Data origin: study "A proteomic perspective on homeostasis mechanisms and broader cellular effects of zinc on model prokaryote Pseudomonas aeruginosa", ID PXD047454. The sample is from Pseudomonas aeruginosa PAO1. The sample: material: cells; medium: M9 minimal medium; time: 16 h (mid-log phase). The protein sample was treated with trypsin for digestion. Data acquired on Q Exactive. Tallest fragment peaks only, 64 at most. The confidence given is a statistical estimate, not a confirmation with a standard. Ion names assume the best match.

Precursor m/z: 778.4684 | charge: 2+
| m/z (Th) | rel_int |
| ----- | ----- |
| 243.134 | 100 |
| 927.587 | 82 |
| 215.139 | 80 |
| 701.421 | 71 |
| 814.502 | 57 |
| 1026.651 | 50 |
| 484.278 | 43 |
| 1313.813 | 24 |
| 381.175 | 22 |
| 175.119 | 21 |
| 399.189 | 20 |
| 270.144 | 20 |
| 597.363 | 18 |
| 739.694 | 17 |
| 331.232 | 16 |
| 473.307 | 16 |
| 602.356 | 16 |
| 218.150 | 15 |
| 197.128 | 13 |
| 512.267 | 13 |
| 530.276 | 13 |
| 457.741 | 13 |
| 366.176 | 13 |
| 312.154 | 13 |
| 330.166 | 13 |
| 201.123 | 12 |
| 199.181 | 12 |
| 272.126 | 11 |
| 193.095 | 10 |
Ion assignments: [(218.150, "y2"), (331.232, "y3"), (473.307, "y5"), (602.356, "y6"), (701.421, "y7"), (814.502, "y8"), (927.587, "y9"), (1026.651, "y10"), (1313.813, "y13"), (243.134, "b2"), (330.166, "b3"), (530.276, "b5"), (201.123, "y2-NH3"), (312.154, "b3-H2O"), (399.189, "b4-H2O"), (512.267, "b5-H2O"), (215.139, "a2"), (272.126, "int. EAA")]
Interpretation: LESSLVLLVEAALAK (confidence 99%)
Elemental formula: C71H126N16O22; Calculated mass: 1554.9233 Da; Explained intensity: 76%; Protein match: Phosphoribosylamine--glycine ligase (purD, Q9HUV8); Observed mass: 1554.922 Da; Order not fixed by the main ion series: L1-E2, S4-L5, A14-K15